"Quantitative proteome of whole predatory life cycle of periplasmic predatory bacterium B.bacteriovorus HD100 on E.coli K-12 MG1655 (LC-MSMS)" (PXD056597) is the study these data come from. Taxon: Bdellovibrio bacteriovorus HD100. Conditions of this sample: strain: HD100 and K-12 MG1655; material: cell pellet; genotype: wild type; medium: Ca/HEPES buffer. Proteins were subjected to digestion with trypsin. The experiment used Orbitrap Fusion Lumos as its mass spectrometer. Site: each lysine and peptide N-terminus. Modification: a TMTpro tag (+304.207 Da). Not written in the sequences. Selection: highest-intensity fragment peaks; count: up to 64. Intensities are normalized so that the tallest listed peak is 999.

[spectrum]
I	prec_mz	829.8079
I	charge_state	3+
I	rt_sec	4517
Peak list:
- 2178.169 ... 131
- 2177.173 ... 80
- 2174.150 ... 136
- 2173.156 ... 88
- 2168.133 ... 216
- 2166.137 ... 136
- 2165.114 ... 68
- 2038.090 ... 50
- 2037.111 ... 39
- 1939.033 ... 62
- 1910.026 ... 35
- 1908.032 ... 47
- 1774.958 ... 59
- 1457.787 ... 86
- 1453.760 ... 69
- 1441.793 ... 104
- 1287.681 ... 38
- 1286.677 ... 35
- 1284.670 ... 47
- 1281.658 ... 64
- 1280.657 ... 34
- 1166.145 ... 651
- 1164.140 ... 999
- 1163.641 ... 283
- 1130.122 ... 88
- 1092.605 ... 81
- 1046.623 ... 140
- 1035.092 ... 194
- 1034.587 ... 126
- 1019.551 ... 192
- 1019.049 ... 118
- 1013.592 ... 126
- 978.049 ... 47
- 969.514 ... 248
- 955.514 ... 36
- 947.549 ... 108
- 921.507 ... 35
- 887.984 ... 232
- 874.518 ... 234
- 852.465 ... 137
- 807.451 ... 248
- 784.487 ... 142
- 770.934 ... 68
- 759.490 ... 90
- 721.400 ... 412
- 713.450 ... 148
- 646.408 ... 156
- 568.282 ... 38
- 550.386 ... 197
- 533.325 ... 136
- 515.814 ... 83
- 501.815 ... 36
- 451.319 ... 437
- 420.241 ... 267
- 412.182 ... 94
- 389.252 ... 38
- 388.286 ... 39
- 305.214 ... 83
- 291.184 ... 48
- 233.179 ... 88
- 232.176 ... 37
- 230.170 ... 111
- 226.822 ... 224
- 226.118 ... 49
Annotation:
451.319	y1
550.386	y2
713.450	y3
784.487	y4
947.549	y5
1046.623	y6
1457.787	y10
807.451	y11++
921.507	y13++
978.049	y14++
1034.587	y15++
420.241	b1
533.325	b2
646.408	b3
759.490	b4
874.518	b5
515.814	b6++
1441.793	b10
721.400	b10++
770.934	b11++
852.465	b12++
1774.958	b13
887.984	b13++
969.514	b14++
1019.049	b15++
1013.592	b6-NH3
226.118	internal PQ
412.182	internal PQAD
305.214	whole tag
1019.551	b15++ isotope
1035.092	y15++ isotope
Peptide: DIIIDRPQADVYAYVK
Certainty: 0.99
Runners-up: none close
PTMs: only the fixed ones | Molecular formula: C102[13C]14H185N23[15N]4O32 | Mass error: -0.5 ppm | Intensity explained: 54% | Species: Bdellovibrio bacteriovorus | Measured neutral mass: 2486.402 Da | Order not fixed by the main ion series: P7-D10